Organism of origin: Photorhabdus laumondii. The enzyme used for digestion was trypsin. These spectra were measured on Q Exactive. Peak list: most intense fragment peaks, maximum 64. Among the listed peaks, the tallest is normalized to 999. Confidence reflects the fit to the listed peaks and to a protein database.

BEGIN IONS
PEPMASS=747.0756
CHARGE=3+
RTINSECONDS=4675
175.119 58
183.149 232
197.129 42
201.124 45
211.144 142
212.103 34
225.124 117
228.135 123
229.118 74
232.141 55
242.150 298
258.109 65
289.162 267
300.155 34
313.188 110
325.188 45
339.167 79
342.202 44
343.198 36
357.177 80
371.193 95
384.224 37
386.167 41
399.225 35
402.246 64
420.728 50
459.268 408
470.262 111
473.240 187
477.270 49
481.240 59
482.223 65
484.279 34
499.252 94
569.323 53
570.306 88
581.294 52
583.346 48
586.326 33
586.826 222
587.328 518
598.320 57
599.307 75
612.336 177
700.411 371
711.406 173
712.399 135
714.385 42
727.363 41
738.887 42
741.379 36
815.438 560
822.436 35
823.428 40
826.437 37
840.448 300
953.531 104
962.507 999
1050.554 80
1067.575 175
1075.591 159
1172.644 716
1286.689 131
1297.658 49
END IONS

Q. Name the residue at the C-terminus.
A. R = arginine.

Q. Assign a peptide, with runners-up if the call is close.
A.
* LQAADLVELNPLFDIQGIGGR [secure]

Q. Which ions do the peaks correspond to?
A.
175.119 → y1
232.141 → y2
289.162 → y3
402.246 → y4
459.268 → y5
587.328 → y6
700.411 → y7
815.438 → y8
962.507 → y9
1075.591 → y10
1172.644 → y11
586.826 → y11++
1286.689 → y12
242.150 → b2
313.188 → b3
384.224 → b4
499.252 → b5
612.336 → b6
711.406 → b7
840.448 → b8
953.531 → b9
1067.575 → b10
570.306 → y6-NH3
473.240 → y9-NH3++
225.124 → b2-NH3
481.240 → b5-H2O
482.223 → b5-NH3
822.436 → b8-H2O
823.428 → b8-NH3
1050.554 → b10-NH3
183.149 → internal PL-CO
201.124 → internal DL-CO
211.144 → internal PL
212.103 → internal NP
228.135 → internal LN
229.118 → internal DL
258.109 → internal AAD
300.155 → internal ADL
325.188 → internal LNP
339.167 → internal ELN-H2O
342.202 → internal LVE
357.177 → internal ELN
371.193 → internal AADL
386.167 → internal QAAD
399.225 → internal ADLV
586.326 → internal PLFDI
714.385 → internal PLFDIQ
712.399 → b7 M+1

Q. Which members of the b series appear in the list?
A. b2, b3, b4, b5, b6, b7, b8, b9 and b10.